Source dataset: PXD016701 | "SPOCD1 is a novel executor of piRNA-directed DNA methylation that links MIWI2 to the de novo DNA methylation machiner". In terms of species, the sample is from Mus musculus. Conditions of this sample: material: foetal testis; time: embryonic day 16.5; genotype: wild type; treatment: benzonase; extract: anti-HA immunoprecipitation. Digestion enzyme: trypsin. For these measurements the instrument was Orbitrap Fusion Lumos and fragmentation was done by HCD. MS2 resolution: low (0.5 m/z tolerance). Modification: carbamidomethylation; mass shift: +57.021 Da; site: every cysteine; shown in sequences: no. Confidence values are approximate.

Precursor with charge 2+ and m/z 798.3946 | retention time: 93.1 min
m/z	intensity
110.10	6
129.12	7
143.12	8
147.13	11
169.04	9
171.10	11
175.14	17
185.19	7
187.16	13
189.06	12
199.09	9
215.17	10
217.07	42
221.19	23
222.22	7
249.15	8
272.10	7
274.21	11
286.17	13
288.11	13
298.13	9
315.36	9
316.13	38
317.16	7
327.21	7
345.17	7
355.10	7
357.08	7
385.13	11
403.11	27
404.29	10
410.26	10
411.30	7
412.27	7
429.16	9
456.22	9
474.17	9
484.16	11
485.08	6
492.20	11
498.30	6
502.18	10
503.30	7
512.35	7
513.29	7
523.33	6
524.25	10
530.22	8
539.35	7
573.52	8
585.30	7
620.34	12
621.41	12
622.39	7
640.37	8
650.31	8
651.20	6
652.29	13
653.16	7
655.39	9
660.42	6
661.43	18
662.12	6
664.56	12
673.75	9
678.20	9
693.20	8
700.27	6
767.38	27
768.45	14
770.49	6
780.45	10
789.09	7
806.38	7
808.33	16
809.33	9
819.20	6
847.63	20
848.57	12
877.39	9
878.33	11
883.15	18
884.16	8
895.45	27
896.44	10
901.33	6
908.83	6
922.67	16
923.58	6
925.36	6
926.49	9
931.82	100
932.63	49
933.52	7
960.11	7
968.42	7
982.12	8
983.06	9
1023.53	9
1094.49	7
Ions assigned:
175.14	y1 +R
274.21	y2 +V
345.17	y3 +A
492.20	y4 +F
620.34	y5 +Q
767.38	y6 +F
895.45	y7 +Q
1023.53	y8 +Q
512.35	y8++
1094.49	y9 +A
217.07	b2 +SE
288.11	b3 +A
403.11	b4 +D
502.18	b5 +V
327.21	y3-H2O
199.09	b2-H2O
385.13	b4-H2O
484.16	b5-H2O
189.06	a2
474.17	a5
404.29	b4 isotope
768.45	y6 isotope
896.44	y7 isotope
Candidates, best first:
1. SEADVAQQFQFAVR (0.99)
Intensity explained: 27%
Cleavages seen: 12 of 13
Precursor neutral mass: 1594.775 Da
Residues whose order the peaks leave open: S1-E2